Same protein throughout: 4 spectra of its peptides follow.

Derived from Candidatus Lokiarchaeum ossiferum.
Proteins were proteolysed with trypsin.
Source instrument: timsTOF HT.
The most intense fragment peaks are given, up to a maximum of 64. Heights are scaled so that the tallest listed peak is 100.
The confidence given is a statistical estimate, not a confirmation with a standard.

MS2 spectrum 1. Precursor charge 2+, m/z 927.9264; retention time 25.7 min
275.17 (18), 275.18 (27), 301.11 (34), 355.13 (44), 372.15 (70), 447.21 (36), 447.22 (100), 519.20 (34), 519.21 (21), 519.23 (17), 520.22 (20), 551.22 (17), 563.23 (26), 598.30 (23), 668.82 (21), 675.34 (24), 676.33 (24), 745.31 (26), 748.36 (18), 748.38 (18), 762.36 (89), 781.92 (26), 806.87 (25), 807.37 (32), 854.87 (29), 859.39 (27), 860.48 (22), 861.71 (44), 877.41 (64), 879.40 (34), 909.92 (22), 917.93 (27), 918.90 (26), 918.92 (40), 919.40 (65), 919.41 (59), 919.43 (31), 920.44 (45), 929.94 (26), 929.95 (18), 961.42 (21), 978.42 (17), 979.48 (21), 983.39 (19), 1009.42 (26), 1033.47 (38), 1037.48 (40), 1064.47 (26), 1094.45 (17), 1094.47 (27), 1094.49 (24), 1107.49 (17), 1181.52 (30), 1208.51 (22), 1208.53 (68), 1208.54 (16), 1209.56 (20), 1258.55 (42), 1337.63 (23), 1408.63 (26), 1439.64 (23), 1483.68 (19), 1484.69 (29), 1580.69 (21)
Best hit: NQEFKTETDSLDGDQK [99%]
Peak annotations: 275.17 y2; 447.22 y4; 675.34 y6; 762.36 y7; 1107.49 y10; 1208.53 y11; 668.82 y12^2; 1483.68 y13; 806.87 y14^2; 372.15 b3; 519.23 b4; 748.36 b6; 877.41 b7; 1408.63 b12; 1580.69 b14; 854.87 b15^2; 355.13 b3-NH3; 859.39 b7-H2O; 961.42 b8-NH3; 918.92 precursor-H2O^2; 919.40 precursor-NH3^2; 807.37 y14^2 M+1; 1484.69 y13 M+1

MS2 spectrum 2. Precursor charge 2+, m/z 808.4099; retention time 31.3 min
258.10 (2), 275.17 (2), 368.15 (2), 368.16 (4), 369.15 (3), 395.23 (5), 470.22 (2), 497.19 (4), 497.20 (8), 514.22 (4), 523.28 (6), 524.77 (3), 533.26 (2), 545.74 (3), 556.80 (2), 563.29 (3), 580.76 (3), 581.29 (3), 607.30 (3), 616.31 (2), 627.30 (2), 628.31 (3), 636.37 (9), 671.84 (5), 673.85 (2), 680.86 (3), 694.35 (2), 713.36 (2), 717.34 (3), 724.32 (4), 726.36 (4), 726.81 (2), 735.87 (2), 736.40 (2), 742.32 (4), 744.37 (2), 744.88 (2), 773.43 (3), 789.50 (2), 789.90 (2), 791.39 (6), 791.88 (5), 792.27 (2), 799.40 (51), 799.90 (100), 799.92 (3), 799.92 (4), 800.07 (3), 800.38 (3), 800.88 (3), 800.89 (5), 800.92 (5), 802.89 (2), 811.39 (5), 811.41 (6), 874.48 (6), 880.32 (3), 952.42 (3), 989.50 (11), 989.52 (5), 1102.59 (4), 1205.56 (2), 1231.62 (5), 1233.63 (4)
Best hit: QQQEIDTHIQTFK [99%]
Peak annotations: 395.23 y3; 523.28 y4; 636.37 y5; 773.43 y6; 874.48 y7; 989.50 y8; 1102.59 y9; 1231.62 y10; 616.31 y10^2; 744.37 y12^2; 514.22 b4; 627.30 b5; 742.32 b6; 607.30 y10-H2O^2; 671.84 y11-NH3^2; 735.87 y12-NH3^2; 368.16 b3-NH3; 497.20 b4-NH3; 724.32 b6-H2O; 726.36 b12-H2O^2; 799.40 precursor-H2O^2; 799.90 precursor-NH3^2

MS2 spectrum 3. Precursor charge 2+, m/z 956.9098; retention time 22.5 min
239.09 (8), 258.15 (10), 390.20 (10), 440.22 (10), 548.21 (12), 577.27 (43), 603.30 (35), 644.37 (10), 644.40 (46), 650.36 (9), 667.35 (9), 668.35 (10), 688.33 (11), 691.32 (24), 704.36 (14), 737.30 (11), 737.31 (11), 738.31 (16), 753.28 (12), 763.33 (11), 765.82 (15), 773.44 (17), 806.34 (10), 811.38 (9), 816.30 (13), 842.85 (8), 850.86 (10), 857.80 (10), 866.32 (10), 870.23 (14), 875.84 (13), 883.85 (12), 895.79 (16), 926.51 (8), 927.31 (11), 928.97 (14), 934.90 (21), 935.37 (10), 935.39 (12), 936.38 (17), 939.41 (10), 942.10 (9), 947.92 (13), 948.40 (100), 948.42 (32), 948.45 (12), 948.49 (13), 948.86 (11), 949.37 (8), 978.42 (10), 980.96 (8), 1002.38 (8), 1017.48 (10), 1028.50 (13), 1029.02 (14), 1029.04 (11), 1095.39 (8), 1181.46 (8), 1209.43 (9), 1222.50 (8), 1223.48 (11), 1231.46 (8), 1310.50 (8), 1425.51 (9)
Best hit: [Gln->pyro-Glu]-QTGLGHNDEC[Carbamidomethyl]NTNVNEK [99%]
Peak annotations: 390.20 y3; 603.30 y5; 704.36 y6; 978.42 y8; 1222.50 y10; 737.31 y12^2; 765.82 y13^2; 850.86 y15^2; 440.22 b5; 577.27 b6; 691.32 b7; 806.34 b8; 935.39 b9; 548.21 b10^2; 1310.50 b12; 883.85 b16^2; 947.92 precursor-H2O^2; 948.40 precursor-NH3^2

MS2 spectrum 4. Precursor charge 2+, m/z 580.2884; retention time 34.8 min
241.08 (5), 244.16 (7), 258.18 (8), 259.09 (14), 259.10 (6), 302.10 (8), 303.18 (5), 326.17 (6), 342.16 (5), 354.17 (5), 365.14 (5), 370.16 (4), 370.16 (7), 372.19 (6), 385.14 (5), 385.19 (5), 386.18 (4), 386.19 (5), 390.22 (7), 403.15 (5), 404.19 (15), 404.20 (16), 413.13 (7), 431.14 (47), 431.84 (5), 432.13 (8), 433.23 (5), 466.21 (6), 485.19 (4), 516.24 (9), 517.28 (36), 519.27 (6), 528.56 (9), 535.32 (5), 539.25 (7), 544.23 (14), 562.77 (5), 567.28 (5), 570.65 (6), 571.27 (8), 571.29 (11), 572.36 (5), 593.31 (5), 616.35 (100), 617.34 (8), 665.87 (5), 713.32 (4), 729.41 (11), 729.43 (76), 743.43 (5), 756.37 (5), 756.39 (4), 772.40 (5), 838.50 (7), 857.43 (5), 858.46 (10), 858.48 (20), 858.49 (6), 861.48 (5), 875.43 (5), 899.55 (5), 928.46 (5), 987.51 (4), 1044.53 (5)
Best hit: DGEEIVLC[Carbamidomethyl]PK [99%]
Peak annotations: 244.16 y2; 404.20 y3; 517.28 y4; 616.35 y5; 729.43 y6; 858.48 y7; 987.51 y8; 1044.53 y9; 302.10 b3; 431.14 b4; 544.23 b5; 756.37 b7; 386.19 y3-H2O; 413.13 b4-H2O; 571.29 precursor-H2O^2; 241.08 internal EE-H2O; 259.09 internal EE

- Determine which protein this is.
  Transcription regulator TrmB N-terminal domain-containing protein (NEF87_001274, A0ABY6HQY6).

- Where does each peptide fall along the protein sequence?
  NQEFKTETDSLDGDQK (551-566), QTGLGHNDECNTNVNEK (626-642), QQQEIDTHIQTFK (789-801), DGEEIVLCPK (1005-1014).

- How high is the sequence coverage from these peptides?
  56 of 1050 residues (5%).